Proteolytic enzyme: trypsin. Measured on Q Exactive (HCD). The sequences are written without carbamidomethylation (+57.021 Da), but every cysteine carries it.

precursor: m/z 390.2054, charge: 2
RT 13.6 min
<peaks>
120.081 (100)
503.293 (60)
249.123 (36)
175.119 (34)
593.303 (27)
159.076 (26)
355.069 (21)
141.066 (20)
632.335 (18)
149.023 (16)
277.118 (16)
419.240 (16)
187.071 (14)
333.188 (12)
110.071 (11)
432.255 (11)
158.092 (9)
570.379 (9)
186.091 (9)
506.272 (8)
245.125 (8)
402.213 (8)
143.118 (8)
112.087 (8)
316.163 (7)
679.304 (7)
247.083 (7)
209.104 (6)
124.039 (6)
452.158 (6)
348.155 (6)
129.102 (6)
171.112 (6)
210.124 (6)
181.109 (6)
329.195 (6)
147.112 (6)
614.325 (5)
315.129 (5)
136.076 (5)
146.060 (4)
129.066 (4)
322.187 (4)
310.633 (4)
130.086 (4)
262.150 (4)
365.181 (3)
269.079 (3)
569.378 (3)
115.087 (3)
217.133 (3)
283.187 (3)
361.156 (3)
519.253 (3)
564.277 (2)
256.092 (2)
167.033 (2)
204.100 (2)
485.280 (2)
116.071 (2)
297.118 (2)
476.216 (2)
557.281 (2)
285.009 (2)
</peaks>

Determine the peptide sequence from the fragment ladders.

Neutral mass 778.396 Da (precursor m/z 390.2054, 2+).

y ions: C-terminus first, starting mass water plus a proton (19.018):
y1 175.119: +156.101 = R
y2 262.150: +87.031 = S
y3 333.188: +71.038 = A
y4 432.255: +99.067 = V
y5 503.293: +71.038 = A
y6 632.335: +129.042 = E
Going from the last y ion to the whole peptide (MH+): 147.07 = F

The b ions, taken from the N-terminus, build up from a proton (1.007):
b2 277.118: +276.111 = possibly E + F (order not shown)
b3 348.155: +71.037 = A

The match is FEAVASR (calculated mass 778.397 Da).

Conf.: 99%
Labelled peaks:
imm. F	120.08
y5	503.29
a2	249.12
y1	175.12
internal-AS	159.08
internal-AS-H2O	141.07
y6	632.34
b2	277.12
y3	333.19
y4	432.26
y1-NH3	158.09
y2-NH3	245.13
internal-AV-CO	143.12
imm. R-NH3	112.09
y3-NH3	316.16
b3	348.16
internal-AV	171.11
y6-H2O	614.33
y2	262.15
y5-H2O	485.28